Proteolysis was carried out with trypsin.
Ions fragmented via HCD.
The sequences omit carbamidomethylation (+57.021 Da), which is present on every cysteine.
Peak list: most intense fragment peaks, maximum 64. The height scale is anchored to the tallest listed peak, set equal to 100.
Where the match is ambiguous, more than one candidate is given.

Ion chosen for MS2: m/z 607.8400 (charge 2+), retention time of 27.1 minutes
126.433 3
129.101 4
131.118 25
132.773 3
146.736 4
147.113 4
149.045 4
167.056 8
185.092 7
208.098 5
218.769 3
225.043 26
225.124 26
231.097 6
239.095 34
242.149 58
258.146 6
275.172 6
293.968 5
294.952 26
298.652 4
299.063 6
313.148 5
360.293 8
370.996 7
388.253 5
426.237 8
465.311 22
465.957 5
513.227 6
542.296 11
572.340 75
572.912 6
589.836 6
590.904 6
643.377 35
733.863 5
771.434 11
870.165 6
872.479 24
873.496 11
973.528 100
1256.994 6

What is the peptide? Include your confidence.
* LQTTQAPSLQK (0.99)

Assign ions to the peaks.
129.101 y1-H2O+
147.113 y1+
185.092 int. PS
225.124 b2-NH3+
242.149 b2+
258.146 y2-NH3+
275.172 y2+
388.253 y3+
426.237 b4-H2O+
542.296 y10-H2O++
572.340 y5+
643.377 y6+
771.434 y7+
872.479 y8+
973.528 y9+